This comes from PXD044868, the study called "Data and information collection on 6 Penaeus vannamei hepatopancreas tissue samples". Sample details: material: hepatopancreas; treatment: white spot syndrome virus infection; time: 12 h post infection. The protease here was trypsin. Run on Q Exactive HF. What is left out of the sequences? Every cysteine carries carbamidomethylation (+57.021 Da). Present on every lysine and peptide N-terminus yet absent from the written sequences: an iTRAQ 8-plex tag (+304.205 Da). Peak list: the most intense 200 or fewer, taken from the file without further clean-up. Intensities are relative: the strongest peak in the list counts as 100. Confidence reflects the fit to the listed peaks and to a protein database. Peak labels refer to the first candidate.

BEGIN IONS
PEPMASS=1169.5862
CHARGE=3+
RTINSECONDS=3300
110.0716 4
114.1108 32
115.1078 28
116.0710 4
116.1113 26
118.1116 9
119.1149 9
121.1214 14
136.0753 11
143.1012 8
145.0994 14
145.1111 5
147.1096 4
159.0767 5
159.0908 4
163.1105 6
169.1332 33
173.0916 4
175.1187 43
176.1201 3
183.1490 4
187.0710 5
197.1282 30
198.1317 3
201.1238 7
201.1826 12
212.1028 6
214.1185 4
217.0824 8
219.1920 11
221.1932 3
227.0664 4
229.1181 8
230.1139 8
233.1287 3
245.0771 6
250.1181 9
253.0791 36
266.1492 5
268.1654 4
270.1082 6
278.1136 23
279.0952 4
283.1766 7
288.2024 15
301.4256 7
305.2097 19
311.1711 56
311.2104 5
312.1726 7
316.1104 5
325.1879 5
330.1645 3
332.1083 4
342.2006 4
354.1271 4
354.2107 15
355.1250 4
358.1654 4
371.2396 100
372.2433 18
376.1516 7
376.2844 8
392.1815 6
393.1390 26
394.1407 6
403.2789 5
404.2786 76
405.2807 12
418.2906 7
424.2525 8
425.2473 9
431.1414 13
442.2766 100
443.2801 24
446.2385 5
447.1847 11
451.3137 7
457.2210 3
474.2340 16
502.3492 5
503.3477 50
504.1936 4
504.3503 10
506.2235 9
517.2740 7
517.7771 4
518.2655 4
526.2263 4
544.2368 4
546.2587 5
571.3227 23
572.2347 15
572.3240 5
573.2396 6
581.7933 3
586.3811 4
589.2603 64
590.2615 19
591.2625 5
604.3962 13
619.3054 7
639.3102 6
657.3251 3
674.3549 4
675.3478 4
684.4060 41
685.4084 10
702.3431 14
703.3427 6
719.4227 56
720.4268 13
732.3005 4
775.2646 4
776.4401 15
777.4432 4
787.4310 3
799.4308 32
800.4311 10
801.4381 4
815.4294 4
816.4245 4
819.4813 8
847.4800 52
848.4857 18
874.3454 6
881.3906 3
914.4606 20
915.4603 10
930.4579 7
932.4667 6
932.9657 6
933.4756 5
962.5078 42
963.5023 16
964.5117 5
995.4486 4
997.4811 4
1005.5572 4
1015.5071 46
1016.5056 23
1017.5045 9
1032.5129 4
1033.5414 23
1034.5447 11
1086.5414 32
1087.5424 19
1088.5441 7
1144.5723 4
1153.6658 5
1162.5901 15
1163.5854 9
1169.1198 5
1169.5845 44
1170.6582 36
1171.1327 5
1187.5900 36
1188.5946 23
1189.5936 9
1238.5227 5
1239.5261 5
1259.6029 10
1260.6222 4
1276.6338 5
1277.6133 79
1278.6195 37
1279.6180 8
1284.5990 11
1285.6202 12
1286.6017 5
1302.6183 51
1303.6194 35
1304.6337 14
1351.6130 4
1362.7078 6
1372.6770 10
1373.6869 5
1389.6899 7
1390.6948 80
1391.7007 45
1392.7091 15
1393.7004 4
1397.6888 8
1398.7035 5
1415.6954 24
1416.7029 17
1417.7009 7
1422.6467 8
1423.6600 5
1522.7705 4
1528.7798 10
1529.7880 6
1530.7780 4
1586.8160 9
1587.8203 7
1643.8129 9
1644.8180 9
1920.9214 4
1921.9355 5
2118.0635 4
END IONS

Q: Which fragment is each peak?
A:
y1+: 175.1187
y3+: 371.2396
y4+: 442.2766
y5+: 571.3227
y6+: 684.4060
y7+: 799.4308
y8+: 914.4606
y9+: 1015.5071
y10+: 1086.5414
y11+: 1187.5900
y12+: 1302.6183
y13+: 1415.6954
y14+: 1528.7798
y15+: 1643.8129
y17+: 1920.9214
b1+: 404.2786
b2+: 503.3477
b3+: 604.3962
b4+: 719.4227
b5+: 776.4401
b6+: 847.4800
b7+: 962.5078
b8+: 1033.5414
b9+: 1162.5901
b10+: 1277.6133
b11+: 1390.6948
b13+: 1586.8160
y3-NH3+: 354.2107
y4-NH3+: 425.2473
y9-H2O+: 997.4811
y12-H2O+: 1284.5990
y13-H2O+: 1397.6888
b3-H2O+: 586.3811
b9-H2O+: 1144.5723
b10-H2O+: 1259.6029
b11-H2O+: 1372.6770
a1+: 376.2844
a6+: 819.4813
a8+: 1005.5572
a11+: 1362.7078
precursor+++: 1169.5845
int AN[Deamidated]-CO: 159.0767
int PV-CO: 169.1332
int TA: 173.0916
int AN[Deamidated]: 187.0710
int PV: 197.1282
int VT: 201.1238
int VN: 214.1185
int TD: 217.0824
int ED-H2O: 227.0664
int DL: 229.1181
int ED: 245.0771
int NY-CO: 250.1181
int APV: 268.1654
int NY: 278.1136
int YD: 279.0952
int PVN: 311.1711
int LDT: 330.1645
int TDD: 332.1083
int DLL: 342.2006
int YDL: 392.1815
int NYD: 393.1390
int LPVN: 424.2525
int N[Deamidated]AED: 431.1414
int PVNY: 474.2340
int NYDL: 506.2235
int PVNYD: 589.2603
int PVNYDL: 702.3431
imm Y: 136.0753
tag ion: 305.2097
reporter: 114.1108
reporter: 115.1078
reporter: 116.1113
reporter: 118.1116
reporter: 119.1149
reporter: 121.1214
y1+ M+1: 176.1201
int PV M+1: 198.1317
int PVN M+1: 312.1726
y3+ M+1: 372.2433
int NYD M+1: 394.1407
b1+ M+1: 405.2807
y4+ M+1: 443.2801
b2+ M+1: 504.3503
y5+ M+1: 572.3240
int PVNYD M+1: 590.2615
int PVNYD M+2: 591.2625
y6+ M+1: 685.4084
int PVNYDL M+1: 703.3427
b4+ M+1: 720.4268
b5+ M+1: 777.4432
y7+ M+1: 800.4311
y7+ M+2: 801.4381
b6+ M+1: 848.4857
y8+ M+1: 915.4603
y9+ M+1: 1016.5056
y9+ M+2: 1017.5045
b8+ M+1: 1034.5447
y10+ M+1: 1087.5424
y10+ M+2: 1088.5441
b9+ M+1: 1163.5854
y11+ M+1: 1188.5946
y11+ M+2: 1189.5936
b10+ M+1: 1278.6195
b10+ M+2: 1279.6180
y12+ M+1: 1303.6194
y12+ M+2: 1304.6337
b11-H2O+ M+1: 1373.6869
b11+ M+1: 1391.7007
b11+ M+2: 1392.7091
b11+ M+3: 1393.7004
y13-H2O+ M+1: 1398.7035
y13+ M+1: 1416.7029
y13+ M+2: 1417.7009
y14+ M+1: 1529.7880
b13+ M+1: 1587.8203
y15+ M+1: 1644.8180
y17+ M+1: 1921.9355

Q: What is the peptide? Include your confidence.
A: VVTDGAN[Deamidated]AEDLPVNYDLLDTATDDLEAPVR (very high, 99%)

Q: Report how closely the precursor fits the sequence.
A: The calculated value is m/z 1169.5824, and the resulting error is +3.2 ppm.